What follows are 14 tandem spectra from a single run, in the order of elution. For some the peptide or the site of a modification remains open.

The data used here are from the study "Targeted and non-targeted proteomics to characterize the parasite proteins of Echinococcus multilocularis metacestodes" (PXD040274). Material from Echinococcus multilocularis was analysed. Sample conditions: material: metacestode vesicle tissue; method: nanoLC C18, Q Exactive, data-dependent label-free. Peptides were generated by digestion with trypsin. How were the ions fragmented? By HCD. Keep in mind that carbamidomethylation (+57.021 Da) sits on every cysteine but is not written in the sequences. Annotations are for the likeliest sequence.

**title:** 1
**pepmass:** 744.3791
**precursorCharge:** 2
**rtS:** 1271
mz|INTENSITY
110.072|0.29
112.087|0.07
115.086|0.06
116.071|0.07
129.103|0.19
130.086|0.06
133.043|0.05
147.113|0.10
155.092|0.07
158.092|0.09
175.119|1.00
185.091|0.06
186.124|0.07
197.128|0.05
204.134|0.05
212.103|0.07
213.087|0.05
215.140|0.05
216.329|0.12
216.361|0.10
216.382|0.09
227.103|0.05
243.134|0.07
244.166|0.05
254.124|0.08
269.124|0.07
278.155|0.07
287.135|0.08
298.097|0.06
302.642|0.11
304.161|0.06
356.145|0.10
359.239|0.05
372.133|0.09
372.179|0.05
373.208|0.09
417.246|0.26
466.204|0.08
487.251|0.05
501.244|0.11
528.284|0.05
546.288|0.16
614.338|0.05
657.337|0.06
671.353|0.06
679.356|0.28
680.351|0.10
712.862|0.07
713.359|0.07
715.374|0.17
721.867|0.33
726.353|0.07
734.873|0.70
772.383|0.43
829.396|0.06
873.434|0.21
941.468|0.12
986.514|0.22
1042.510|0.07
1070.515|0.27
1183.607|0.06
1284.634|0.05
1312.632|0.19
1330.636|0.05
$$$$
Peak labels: 112.087 -> immonium R-NH3; 158.092 -> y1-NH3; 175.119 -> y1; 197.128 -> int(LT-H2O); 213.087 -> b2-H2O; 215.140 -> int(LT); 227.103 -> int(PE); 243.134 -> int(EI); 287.135 -> y2-NH3; 304.161 -> y2; 356.145 -> int(PEE); 372.179 -> int(EEI); 417.246 -> y3; 501.244 -> b4; 546.288 -> y4; 679.356 -> y11++; 715.374 -> b6; 734.873 -> prec-H2O++; 772.383 -> y6; 873.434 -> y7; 941.468 -> b8; 986.514 -> y8; 1042.510 -> a9; 1070.515 -> b9; 1183.607 -> b10; 1312.632 -> b11
Top candidate: ETNRLTPEEIER selected as M+1 [near certain, 99%]
Modified residues: none
Elemental formula: C61H103N19O24

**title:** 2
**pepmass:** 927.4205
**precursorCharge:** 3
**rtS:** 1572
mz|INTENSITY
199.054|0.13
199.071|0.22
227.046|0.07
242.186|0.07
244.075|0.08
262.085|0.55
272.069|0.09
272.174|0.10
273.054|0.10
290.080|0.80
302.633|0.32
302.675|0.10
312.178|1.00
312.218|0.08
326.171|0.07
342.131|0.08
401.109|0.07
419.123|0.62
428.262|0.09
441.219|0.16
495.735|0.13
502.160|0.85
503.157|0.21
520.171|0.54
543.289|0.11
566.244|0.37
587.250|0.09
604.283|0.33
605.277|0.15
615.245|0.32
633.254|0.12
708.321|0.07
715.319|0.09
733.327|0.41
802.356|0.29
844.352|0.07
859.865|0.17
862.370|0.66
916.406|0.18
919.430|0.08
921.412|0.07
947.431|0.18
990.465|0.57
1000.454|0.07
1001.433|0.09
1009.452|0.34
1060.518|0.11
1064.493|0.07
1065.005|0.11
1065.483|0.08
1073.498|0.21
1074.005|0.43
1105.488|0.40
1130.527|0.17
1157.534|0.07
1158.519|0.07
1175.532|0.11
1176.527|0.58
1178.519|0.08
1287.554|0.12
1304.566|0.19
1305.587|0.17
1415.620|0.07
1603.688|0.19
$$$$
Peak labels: 242.186 -> int(IK); 262.085 -> a2; 272.069 -> b2-H2O; 290.080 -> b2; 312.178 -> y2; 401.109 -> b3-H2O; 419.123 -> b3; 428.262 -> int(IKW); 441.219 -> y3; 495.735 -> y7++; 502.160 -> b4-H2O; 520.171 -> b4; 543.289 -> int(KWLD); 587.250 -> y4-NH3; 604.283 -> y4; 615.245 -> b5-H2O; 633.254 -> b5; 708.321 -> y11-NH3++; 715.319 -> y5-H2O; 733.327 -> y5; 802.356 -> y13++; 844.352 -> y6-H2O; 859.865 -> y14++; 862.370 -> y6; 916.406 -> y15++; 919.430 -> a7; 947.431 -> b7; 990.465 -> y7; 1000.454 -> y16-H2O++; 1009.452 -> y16++; 1060.518 -> b8; 1064.493 -> y17-H2O++; 1073.498 -> y17++; 1074.005 -> y17++ isotope; 1105.488 -> y8; 1157.534 -> b9-H2O; 1158.519 -> b9-NH3; 1175.532 -> b9; 1176.527 -> y9; 1287.554 -> y10-NH3; 1415.620 -> y11-NH3; 1603.688 -> y13
Top candidate: CEETIKWLDGNQQADKEEYEHR selected as M+2 [near certain, 99%]
Modified residues: only the fixed ones
Elemental formula: C117H176N34O43S

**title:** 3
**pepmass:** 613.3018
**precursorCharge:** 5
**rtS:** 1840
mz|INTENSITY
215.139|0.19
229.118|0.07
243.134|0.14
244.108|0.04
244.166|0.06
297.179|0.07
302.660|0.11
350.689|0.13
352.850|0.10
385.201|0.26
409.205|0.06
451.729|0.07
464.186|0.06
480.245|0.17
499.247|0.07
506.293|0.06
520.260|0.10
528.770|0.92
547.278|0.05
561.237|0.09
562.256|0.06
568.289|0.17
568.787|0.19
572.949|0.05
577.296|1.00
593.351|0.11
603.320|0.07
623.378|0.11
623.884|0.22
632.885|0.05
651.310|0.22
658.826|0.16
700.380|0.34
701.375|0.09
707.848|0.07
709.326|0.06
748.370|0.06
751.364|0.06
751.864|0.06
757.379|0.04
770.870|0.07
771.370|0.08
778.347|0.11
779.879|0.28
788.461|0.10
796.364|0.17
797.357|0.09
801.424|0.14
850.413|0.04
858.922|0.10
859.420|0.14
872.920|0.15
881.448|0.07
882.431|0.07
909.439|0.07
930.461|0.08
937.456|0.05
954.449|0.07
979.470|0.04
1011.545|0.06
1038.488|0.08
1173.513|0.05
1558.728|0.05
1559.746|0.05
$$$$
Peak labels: 229.118 -> int(DL); 244.108 -> int(GW); 297.179 -> y4++; 352.850 -> y9+++; 385.201 -> y10+++; 409.205 -> int(PPVD); 451.729 -> y7++; 464.186 -> int(PGHGD); 480.245 -> y8++; 520.260 -> b14+++; 528.770 -> y9++; 561.237 -> int(PPGHGD); 568.289 -> y10-H2O++; 568.787 -> y10-NH3++; 577.296 -> y10++; 593.351 -> y4; 651.310 -> b11++; 658.826 -> y11++; 707.848 -> b12++; 748.370 -> y6-NH3; 751.364 -> b13++; 751.864 -> y12++; 770.870 -> b14-H2O++; 771.370 -> b14-NH3++; 779.879 -> b14++; 872.920 -> b15++; 954.449 -> b16++; 1558.728 -> b14; 1559.746 -> y13
Top candidate: KSENYDRPPVDLSGWYPPGHGDVYRR selected as M+2 [very likely, 90%]
Modified residues: none
Elemental formula: C137H198N40O41

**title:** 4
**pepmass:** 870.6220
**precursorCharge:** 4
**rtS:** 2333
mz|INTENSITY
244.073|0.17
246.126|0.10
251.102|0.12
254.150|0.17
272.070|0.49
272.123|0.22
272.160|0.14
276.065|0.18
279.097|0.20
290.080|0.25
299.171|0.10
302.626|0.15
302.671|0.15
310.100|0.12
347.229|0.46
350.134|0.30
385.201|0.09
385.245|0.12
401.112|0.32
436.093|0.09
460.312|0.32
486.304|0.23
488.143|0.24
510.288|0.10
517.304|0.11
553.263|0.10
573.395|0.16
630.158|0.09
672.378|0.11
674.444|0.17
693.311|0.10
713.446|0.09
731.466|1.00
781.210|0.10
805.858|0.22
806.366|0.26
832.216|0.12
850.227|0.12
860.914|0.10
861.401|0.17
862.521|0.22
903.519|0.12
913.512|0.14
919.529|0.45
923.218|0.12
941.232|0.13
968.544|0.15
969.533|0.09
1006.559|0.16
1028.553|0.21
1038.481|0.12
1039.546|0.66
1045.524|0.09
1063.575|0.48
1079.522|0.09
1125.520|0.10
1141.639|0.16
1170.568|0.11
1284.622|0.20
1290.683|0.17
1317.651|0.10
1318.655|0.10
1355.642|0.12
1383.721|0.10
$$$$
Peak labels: 254.150 -> int(GTL-H2O); 272.070 -> b2-H2O; 272.160 -> int(GTL); 276.065 -> int(CD); 290.080 -> b2; 299.171 -> int(LQG); 347.229 -> y3; 385.245 -> int(GTLL); 401.112 -> b3-H2O; 436.093 -> int(CDC); 460.312 -> y4; 488.143 -> b4-H2O; 573.395 -> y5; 674.444 -> y6; 713.446 -> y7-H2O; 731.466 -> y7; 781.210 -> b6; 919.529 -> y9; 941.232 -> b7; 1006.559 -> y10; 1063.575 -> y11; 1318.655 -> y15-NH3
Top candidate: ECESCDCLQGFQMCHSLGGGTGSGMGTLLISK selected as M+2 [very likely, 85%]
Modified residues: only the fixed ones
Elemental formula: C139H225N41O51S6

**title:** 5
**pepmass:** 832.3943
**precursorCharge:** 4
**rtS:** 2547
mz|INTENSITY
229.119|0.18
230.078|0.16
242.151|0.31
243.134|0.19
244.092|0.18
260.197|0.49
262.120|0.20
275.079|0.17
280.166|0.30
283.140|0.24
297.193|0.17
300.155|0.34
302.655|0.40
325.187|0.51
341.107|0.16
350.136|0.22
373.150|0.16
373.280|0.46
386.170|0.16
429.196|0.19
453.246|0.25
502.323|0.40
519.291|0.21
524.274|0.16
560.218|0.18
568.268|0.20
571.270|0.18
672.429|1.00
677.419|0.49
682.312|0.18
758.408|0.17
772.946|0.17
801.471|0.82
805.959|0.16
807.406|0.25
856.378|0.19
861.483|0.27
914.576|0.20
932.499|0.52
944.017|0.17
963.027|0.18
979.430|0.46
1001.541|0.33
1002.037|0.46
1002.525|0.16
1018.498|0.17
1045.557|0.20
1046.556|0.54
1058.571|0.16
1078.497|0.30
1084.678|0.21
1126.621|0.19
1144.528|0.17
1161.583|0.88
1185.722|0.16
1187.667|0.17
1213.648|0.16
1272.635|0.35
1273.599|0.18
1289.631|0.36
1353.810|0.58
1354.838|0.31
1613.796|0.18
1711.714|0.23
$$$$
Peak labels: 229.119 -> int(LD); 230.078 -> int(DN); 242.151 -> int(IQ); 243.134 -> int(LE); 244.092 -> int(QD); 260.197 -> y2; 262.120 -> int(GGF); 275.079 -> int(CN); 283.140 -> int(APN); 300.155 -> int(LDA); 325.187 -> int(PNI); 373.280 -> y3; 386.170 -> int(NVGD); 429.196 -> int(EGLE); 453.246 -> int(PNIQ); 502.323 -> y4; 519.291 -> b5; 568.268 -> b11++; 672.429 -> y6; 682.312 -> int(PNIQDN); 801.471 -> y7; 807.406 -> y14++; 856.378 -> b17++; 932.499 -> y8; 979.430 -> b9; 1046.556 -> y9; 1078.497 -> b10; 1161.583 -> y10; 1289.631 -> y11
Top candidate: GKYGLDACNVGDEGGFAPNIQDNMEGLELLK selected as M+2 [very likely, 90%]
Modified residues: only the fixed ones
Elemental formula: C142H222N38O50S2

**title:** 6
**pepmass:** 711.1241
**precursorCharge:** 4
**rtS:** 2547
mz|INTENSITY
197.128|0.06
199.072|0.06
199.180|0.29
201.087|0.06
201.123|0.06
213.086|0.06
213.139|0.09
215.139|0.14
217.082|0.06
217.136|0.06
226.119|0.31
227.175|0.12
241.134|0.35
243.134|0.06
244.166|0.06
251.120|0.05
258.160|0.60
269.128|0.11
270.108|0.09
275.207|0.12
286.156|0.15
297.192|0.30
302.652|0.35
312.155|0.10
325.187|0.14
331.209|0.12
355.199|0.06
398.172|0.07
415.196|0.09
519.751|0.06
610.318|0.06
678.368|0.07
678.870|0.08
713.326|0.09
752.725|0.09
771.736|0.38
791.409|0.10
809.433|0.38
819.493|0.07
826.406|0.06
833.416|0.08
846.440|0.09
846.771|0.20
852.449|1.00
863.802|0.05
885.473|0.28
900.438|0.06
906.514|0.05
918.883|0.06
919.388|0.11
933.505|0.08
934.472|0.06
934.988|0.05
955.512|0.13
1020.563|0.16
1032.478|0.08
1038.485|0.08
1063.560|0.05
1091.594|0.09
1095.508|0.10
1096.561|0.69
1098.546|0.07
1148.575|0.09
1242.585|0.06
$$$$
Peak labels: 258.160 -> a2; 286.156 -> b2; 331.209 -> y3; 355.199 -> y7-H2O++; 415.196 -> b3; 678.368 -> y12++; 678.870 -> y12++ isotope; 752.725 -> y20+++; 771.736 -> y21+++; 791.409 -> y14++; 809.433 -> y22+++; 852.449 -> y23+++; 885.473 -> y24+++; 934.472 -> b16-H2O++; 934.988 -> b16-NH3++; 955.512 -> y9; 1148.575 -> y21-NH3++
Top candidate: WVEIGNSGIFRPEMLRPMGLPEGVR selected as M+1 [very likely, 90%]
Modified residues: none
Elemental formula: C127H202N36O34S2

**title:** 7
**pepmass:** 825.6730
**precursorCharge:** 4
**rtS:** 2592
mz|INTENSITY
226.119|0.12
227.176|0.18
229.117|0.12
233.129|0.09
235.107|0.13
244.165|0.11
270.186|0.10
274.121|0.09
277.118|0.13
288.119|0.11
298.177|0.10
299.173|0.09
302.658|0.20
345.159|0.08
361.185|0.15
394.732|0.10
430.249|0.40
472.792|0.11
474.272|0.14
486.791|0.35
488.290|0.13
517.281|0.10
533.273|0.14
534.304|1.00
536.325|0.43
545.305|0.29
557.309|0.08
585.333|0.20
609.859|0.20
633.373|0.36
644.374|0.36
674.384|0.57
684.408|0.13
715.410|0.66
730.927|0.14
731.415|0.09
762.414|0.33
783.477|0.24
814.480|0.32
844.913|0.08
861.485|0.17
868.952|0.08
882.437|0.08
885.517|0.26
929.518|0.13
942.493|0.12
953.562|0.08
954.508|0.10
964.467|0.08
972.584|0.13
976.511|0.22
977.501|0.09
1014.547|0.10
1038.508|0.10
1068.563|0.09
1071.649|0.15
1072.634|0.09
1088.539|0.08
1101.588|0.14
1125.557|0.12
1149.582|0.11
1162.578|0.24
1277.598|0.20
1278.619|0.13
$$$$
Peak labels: 229.117 -> int(DL); 274.121 -> int(LC); 277.118 -> int(FE); 288.119 -> int(ATD); 299.173 -> int(NAL); 345.159 -> int(LCA); 394.732 -> b7++; 430.249 -> b8++; 486.791 -> b9++; 517.281 -> y4-NH3; 534.304 -> y4; 536.325 -> b10++; 609.859 -> b11++; 633.373 -> y5; 674.384 -> b12++; 730.927 -> b13++; 762.414 -> y6; 861.485 -> y7; 972.584 -> b9; 976.511 -> y8; 1068.563 -> b19++; 1071.649 -> b10; 1088.539 -> y9-NH3; 1162.578 -> y10; 1277.598 -> y11
Top candidate: RIPAHVNALVFELCATDLDGEDVEVPYVR selected as M+2 [near certain, 99%]
Modified residues: only the fixed ones
Elemental formula: C146H229N39O46S

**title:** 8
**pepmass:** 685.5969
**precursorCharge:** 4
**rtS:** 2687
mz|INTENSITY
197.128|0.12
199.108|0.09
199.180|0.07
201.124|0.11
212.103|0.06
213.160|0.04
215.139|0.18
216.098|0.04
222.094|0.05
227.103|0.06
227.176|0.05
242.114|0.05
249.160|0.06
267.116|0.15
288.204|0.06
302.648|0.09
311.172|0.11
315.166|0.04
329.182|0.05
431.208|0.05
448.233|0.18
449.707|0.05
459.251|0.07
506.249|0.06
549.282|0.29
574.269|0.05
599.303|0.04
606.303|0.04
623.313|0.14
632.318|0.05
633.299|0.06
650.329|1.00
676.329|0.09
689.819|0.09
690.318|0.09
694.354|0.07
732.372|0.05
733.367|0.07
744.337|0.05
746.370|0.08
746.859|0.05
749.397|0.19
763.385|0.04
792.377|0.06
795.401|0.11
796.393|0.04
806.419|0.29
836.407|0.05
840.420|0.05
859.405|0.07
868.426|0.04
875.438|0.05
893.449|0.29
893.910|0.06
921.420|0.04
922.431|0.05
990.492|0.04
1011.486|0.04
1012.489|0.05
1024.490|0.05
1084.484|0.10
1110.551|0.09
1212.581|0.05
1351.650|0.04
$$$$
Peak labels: 197.128 -> b2-H2O; 199.108 -> int(PT); 201.124 -> int(VT); 212.103 -> int(NP); 213.160 -> int(LV); 215.139 -> b2; 216.098 -> int(TN); 288.204 -> y2; 311.172 -> b3-H2O; 329.182 -> b3; 431.208 -> y3-NH3; 448.233 -> y3; 549.282 -> y4; 632.318 -> y5-H2O; 633.299 -> y5-NH3; 650.329 -> y5; 732.372 -> y6-NH3; 749.397 -> y6; 763.385 -> b14++; 806.419 -> y7; 840.420 -> b16-H2O++; 875.438 -> y8-H2O; 893.449 -> y8; 1024.490 -> y19++; 1212.581 -> y11
Top candidate: LTNPTYGDLNHLVSATM(+15.99)SGVTTCLR selected as M+2 [very likely, 90%]
Modified residues: oxidation on M17
Elemental formula: C115H189N33O40S2

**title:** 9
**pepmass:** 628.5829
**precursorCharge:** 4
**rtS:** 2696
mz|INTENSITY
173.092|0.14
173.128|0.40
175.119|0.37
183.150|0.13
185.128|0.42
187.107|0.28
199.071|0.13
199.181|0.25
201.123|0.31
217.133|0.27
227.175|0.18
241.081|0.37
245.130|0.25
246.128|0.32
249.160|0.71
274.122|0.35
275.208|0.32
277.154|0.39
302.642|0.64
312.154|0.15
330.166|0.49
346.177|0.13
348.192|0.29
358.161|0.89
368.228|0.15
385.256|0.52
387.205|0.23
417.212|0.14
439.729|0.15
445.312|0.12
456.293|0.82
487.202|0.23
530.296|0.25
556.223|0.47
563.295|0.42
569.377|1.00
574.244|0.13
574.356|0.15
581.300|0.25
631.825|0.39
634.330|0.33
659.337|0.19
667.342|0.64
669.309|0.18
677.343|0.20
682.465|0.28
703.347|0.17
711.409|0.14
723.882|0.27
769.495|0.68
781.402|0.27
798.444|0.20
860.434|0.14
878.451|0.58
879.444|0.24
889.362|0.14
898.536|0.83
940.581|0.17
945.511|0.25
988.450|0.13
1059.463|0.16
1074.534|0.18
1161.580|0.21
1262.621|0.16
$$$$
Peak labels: 249.160 -> a2; 275.208 -> y2; 277.154 -> b2; 312.154 -> int(LES-H2O); 330.166 -> int(LES); 348.192 -> b3; 387.205 -> int(LCL); 445.312 -> y4; 574.356 -> y5; 581.300 -> y10++; 631.825 -> y11++; 659.337 -> b6-H2O; 667.342 -> y12++; 677.343 -> b6; 711.409 -> y6; 723.882 -> y13++; 798.444 -> y7; 860.434 -> y15++; 945.511 -> y8; 1161.580 -> y10; 1262.621 -> y11
Top candidate: YLALESLCLLATSEFSHEAVKK selected as M+2 [near certain, 99%]
Modified residues: only the fixed ones
Elemental formula: C113H181N27O35S

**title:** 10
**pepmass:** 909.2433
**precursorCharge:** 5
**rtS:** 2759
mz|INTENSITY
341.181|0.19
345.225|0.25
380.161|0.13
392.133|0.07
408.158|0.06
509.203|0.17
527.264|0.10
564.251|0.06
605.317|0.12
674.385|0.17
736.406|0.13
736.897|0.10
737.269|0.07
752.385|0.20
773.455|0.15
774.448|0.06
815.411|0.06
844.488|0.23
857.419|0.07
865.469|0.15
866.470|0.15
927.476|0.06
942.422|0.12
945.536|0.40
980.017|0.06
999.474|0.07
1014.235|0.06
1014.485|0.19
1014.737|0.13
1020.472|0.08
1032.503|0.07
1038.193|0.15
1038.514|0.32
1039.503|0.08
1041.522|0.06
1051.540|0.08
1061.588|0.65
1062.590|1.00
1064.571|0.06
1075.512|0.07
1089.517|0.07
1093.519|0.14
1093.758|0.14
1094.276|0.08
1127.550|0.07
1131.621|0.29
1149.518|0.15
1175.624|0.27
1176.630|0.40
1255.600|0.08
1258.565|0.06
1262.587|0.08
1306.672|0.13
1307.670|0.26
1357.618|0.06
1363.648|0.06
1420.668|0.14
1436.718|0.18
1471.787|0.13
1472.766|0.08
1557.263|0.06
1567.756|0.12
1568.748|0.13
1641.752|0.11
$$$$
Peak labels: 345.225 -> y3; 674.385 -> y6; 736.406 -> y13++; 773.455 -> y7; 844.488 -> y8; 945.536 -> y9; 1038.193 -> y26+++; 1131.621 -> y10; 1471.787 -> y13
Top candidate: AVGSTAPGHCFTIEPMINEGNWRDELWPDKWTAVTIDGLR selected as M+2 [long shot, 30%]; else AVGSTAPGHCFTIEPMIN(+0.98)EGNWRDELWPDKWTAVTIDGLR selected as M+1 [long shot, 15%]; else AVGSTAPGHCFTIEPMINEGN(+0.98)WRDELWPDKWTAVTIDGLR selected as M+1 [long shot, 10%]

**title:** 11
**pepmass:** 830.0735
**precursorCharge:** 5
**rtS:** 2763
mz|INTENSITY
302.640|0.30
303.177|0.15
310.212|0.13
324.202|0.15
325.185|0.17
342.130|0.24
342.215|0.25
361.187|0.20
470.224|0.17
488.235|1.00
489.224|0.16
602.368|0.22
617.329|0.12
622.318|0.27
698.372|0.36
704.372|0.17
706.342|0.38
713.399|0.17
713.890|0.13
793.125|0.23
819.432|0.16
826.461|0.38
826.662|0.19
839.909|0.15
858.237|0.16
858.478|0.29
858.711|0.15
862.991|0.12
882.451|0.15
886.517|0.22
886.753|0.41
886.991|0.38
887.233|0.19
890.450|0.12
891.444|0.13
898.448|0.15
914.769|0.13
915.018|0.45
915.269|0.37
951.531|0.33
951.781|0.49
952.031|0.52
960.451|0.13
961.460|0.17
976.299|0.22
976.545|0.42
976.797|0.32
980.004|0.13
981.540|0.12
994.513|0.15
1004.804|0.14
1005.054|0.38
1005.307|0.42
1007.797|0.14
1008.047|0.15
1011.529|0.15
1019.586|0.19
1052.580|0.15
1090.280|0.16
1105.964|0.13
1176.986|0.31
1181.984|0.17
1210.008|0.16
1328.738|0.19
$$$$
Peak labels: 324.202 -> b3-H2O; 325.185 -> b3-NH3; 342.130 -> int(PDE); 342.215 -> b3; 361.187 -> int(NVF); 470.224 -> y4-H2O; 488.235 -> y4; 602.368 -> b5; 698.372 -> y6; 713.399 -> y12-H2O++; 713.890 -> b13++; 793.125 -> y21+++; 1005.054 -> b19++; 1052.580 -> b20-H2O++; 1328.738 -> y11
Top candidate: KNVFIIGATNRPDIIDGAILRPGRLDQLIYIPLPDEK selected as M+2 [toss-up, 60%]

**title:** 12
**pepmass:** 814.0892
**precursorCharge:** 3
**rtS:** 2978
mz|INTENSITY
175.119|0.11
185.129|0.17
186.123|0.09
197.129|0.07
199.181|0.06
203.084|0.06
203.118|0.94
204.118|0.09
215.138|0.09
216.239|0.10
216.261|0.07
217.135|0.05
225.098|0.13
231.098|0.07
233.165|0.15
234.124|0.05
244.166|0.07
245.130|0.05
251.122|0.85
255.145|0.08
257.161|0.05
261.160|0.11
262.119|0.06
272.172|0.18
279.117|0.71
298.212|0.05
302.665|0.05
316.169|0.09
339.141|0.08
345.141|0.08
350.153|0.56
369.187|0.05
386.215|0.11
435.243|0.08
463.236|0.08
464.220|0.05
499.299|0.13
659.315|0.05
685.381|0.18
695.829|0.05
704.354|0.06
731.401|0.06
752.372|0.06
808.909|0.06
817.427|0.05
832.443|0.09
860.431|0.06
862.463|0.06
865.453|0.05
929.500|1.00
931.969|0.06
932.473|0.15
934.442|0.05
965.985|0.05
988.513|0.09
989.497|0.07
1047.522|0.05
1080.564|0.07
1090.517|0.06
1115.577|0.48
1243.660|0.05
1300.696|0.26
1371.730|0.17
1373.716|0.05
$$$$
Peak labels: 175.119 -> y1; 185.129 -> int(AI); 186.123 -> int(GK); 197.129 -> int(LT-H2O); 203.084 -> int(MA); 215.138 -> int(LT); 217.135 -> int(PF-CO); 231.098 -> int(TE); 234.124 -> int(NF-CO); 245.130 -> int(PF); 251.122 -> a2; 255.145 -> y2-NH3; 257.161 -> int(AGK); 262.119 -> int(NF); 272.172 -> y2; 279.117 -> b2; 298.212 -> int(AIL); 316.169 -> int(MAI); 345.141 -> int(TEN); 350.153 -> b3; 369.187 -> y3-NH3; 386.215 -> y3; 435.243 -> a4; 463.236 -> b4; 499.299 -> y4; 685.381 -> y5; 832.443 -> y6; 929.500 -> y7; 931.969 -> y15++; 932.473 -> y15++ isotope; 988.513 -> y16++; 1080.564 -> y18++; 1115.577 -> y8; 1300.696 -> y10; 1371.730 -> y11
Top candidate: FMAILTENFAGKWPFWLNPR selected as M+2 [near certain, 99%]
Modified residues: none
Elemental formula: C119H168N28O26S

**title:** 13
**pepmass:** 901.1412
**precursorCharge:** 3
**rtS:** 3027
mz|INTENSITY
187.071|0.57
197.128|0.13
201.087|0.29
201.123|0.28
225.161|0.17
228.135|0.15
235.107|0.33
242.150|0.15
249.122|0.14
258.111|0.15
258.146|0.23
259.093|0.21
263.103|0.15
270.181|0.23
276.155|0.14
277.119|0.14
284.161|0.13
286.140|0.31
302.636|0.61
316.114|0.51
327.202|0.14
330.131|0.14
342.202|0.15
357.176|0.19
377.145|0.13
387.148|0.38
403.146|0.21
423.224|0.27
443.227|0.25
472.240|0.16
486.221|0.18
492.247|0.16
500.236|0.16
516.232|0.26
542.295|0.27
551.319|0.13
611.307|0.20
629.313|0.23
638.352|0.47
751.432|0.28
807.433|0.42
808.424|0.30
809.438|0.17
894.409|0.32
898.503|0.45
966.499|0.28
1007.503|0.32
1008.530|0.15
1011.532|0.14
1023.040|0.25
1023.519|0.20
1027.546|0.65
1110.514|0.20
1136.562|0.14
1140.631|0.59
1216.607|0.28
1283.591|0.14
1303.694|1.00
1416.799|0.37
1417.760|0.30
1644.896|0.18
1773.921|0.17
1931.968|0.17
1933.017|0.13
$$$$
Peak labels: 258.146 -> y2-H2O; 270.181 -> b3; 276.155 -> y2; 286.140 -> int(VGE); 316.114 -> int(GEE); 327.202 -> b4; 330.131 -> int(EEA); 342.202 -> int(DLL); 387.148 -> int(GEEA); 403.146 -> int(SAED); 423.224 -> y3; 492.247 -> int(SKFE); 551.319 -> y4; 638.352 -> y5; 751.432 -> y6; 898.503 -> y7; 966.499 -> y16++; 1023.040 -> y17++; 1027.546 -> y8; 1140.631 -> y9; 1303.694 -> y10; 1644.896 -> y13; 1773.921 -> y14
Top candidate: AVVGEEALSAEDLLYLEFLSKFEK selected as M+1 [near certain, 99%]
Modified residues: none
Elemental formula: C125H194N26O40

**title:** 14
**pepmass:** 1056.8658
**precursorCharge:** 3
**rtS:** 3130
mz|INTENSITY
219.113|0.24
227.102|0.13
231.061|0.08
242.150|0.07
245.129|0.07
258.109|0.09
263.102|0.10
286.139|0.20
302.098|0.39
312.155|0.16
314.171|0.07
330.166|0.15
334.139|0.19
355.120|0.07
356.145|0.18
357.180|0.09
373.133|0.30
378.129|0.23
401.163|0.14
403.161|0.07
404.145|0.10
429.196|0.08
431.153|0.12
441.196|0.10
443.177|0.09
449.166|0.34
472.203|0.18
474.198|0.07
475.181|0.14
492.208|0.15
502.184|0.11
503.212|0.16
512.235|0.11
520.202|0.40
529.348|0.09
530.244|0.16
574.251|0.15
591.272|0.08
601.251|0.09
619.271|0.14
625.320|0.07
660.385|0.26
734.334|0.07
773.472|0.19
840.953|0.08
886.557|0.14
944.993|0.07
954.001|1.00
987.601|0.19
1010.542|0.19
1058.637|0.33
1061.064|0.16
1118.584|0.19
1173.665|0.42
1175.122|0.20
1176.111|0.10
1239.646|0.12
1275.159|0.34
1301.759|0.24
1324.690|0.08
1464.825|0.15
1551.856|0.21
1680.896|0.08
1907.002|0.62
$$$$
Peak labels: 219.113 -> b2; 227.102 -> int(PE); 231.061 -> int(DD); 242.150 -> int(QL); 263.102 -> int(FD); 286.139 -> int(DAV); 302.098 -> int(DDA); 312.155 -> int(LDT-H2O); 314.171 -> int(AEL); 330.166 -> int(LDT); 334.139 -> b3; 356.145 -> int(PEE); 378.129 -> int(FDD); 401.163 -> int(DDAV); 429.196 -> int(AELD); 431.153 -> b4-H2O; 443.177 -> int(PEES); 449.166 -> b4; 492.208 -> a5; 520.202 -> b5; 529.348 -> y4; 619.271 -> b6; 660.385 -> y5; 734.334 -> int(PEESYK); 773.472 -> y6; 840.953 -> y14++; 886.557 -> y7; 944.993 -> y16-H2O++; 954.001 -> y16++; 987.601 -> y8; 1010.542 -> y17++; 1058.637 -> y9; 1061.064 -> y18++; 1118.584 -> y19++; 1173.665 -> y10; 1175.122 -> y20++; 1239.646 -> y21++; 1275.159 -> y22++; 1301.759 -> y11; 1324.690 -> y23++; 1464.825 -> y12; 1551.856 -> y13; 1680.896 -> y14; 1907.002 -> y16
Top candidate: AFDDAVAELDTLPEESYKDATLIMQLLR selected as M+1 [near certain, 99%]
Modified residues: none
Elemental formula: C140H223N33O48S